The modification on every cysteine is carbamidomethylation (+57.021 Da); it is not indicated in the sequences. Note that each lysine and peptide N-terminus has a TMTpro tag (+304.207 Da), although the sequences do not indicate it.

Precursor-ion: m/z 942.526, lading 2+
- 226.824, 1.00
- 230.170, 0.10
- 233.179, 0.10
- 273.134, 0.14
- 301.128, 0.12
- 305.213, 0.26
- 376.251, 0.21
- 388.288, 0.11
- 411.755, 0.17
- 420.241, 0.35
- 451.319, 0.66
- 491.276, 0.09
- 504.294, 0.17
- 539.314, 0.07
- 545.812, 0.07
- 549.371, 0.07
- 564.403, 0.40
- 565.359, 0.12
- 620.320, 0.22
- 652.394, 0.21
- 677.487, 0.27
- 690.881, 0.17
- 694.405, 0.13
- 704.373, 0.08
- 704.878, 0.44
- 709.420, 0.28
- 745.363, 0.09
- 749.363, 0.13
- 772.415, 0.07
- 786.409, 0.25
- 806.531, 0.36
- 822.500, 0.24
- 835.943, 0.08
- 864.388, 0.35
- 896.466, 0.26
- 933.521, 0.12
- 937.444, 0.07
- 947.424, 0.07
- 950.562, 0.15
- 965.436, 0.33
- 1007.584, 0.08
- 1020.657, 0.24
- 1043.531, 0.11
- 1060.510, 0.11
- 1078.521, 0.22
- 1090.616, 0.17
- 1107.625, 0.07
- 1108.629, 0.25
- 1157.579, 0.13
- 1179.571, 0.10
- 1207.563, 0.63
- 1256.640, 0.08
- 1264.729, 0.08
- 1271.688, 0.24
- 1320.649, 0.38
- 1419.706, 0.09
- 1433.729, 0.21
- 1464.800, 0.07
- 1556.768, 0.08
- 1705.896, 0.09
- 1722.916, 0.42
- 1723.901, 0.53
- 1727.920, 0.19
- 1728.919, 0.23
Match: DAEEDTIEILK
Reliability: 99%
Explained intensity: 43%
Backbone bonds with an ion: 10 of 10
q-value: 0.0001
Protein match: TatD related DNase (tatD, Q6MP26)
Location: 131-141
Taxon: Bdellovibrio bacteriovorus
Order not shown by the fragments: none
Fragment assignments: y1 at 451.319; y2 at 564.403; y3 at 677.487; y4 at 806.531; y6 at 1020.657; y8 at 1264.729; y10 at 1464.800; b1 at 420.241; b2 at 491.276; b3 at 620.320; b4 at 749.363; b5 at 864.388; b6 at 965.436; b7 at 1078.521; b8 at 1207.563; b9 at 1320.649; b10 at 1433.729; b6-H2O at 947.424; b7-H2O at 1060.510; a6 at 937.444; a8 at 1179.571; p-H2O(2+) at 933.521; cleaved tag at 305.213
Looks chimeric with: AYLGLQGTYHYVNFSDENK (3+, m/z 943.16): b2 at 539.314; y2 at 565.359; b3 at 652.394; y3 at 694.405; b4 at 709.420; b5 at 822.500; y5 at 896.466; b6 at 950.562; b7 at 1007.584; y6 at 1043.531; b8 at 1108.629; y7 at 1157.579; y8 at 1256.640; b9 at 1271.688; y9 at 1419.706; y10 at 1556.768

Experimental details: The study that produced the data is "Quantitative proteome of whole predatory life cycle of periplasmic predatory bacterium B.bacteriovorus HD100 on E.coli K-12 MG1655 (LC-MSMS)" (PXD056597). Organism(s): Bdellovibrio bacteriovorus HD100. Conditions of this sample: strain: HD100 and K-12 MG1655; material: cell pellet; genotype: wild type; medium: Ca/HEPES buffer. The digesting enzyme was trypsin. Spectra were acquired on Orbitrap Fusion Lumos.